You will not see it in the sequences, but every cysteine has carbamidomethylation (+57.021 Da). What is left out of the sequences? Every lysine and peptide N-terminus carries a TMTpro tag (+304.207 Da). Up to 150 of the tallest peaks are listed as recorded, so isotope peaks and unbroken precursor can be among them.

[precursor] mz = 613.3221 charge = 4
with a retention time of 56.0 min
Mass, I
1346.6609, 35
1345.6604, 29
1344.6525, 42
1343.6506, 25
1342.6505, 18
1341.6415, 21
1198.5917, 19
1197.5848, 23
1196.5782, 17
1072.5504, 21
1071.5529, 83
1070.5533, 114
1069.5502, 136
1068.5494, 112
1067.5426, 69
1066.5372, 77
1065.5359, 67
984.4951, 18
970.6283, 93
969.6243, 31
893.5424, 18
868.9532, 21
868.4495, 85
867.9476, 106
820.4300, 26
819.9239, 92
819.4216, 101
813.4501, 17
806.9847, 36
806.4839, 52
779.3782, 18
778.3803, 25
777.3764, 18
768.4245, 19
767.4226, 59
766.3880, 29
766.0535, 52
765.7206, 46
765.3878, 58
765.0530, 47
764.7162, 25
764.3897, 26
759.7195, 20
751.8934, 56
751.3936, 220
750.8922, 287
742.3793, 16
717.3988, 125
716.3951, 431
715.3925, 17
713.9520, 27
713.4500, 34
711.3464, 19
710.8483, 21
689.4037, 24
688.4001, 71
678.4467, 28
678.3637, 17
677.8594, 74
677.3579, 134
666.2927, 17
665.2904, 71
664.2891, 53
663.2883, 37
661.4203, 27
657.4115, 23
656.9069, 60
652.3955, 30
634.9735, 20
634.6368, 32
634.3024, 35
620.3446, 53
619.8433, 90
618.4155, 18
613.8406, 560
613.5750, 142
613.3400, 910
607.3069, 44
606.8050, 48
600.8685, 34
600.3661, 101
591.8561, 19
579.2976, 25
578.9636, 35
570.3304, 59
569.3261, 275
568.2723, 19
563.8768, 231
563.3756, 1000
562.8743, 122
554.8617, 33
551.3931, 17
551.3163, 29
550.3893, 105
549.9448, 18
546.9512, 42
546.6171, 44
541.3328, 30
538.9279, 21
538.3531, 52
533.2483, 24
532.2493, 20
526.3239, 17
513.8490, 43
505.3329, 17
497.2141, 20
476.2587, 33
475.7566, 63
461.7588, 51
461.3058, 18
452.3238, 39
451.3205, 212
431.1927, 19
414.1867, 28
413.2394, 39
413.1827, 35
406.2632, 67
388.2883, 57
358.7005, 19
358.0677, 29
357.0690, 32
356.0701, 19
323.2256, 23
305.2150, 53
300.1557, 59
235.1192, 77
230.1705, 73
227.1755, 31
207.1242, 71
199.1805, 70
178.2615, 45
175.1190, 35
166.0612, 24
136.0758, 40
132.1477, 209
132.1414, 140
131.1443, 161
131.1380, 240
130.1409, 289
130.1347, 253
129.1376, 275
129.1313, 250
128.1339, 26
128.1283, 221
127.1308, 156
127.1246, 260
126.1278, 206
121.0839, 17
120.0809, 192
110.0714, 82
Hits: none found
Measured neutral mass: 2449.259 Da

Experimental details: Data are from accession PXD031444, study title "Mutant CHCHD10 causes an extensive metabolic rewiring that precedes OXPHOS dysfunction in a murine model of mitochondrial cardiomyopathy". Sample source (organism): Mus musculus. Heart tissue was minced, homogenized and lysed in 9 M urea, 50 mM Tris pH 8 with phosphatase and protease inhibitors. LC-MS/MS was run on an Orbitrap Fusion Lumos. The sample: material: heart. Cleaved with trypsin. Tandem mass spectra were obtained on Orbitrap Fusion Lumos by means of HCD fragmentation.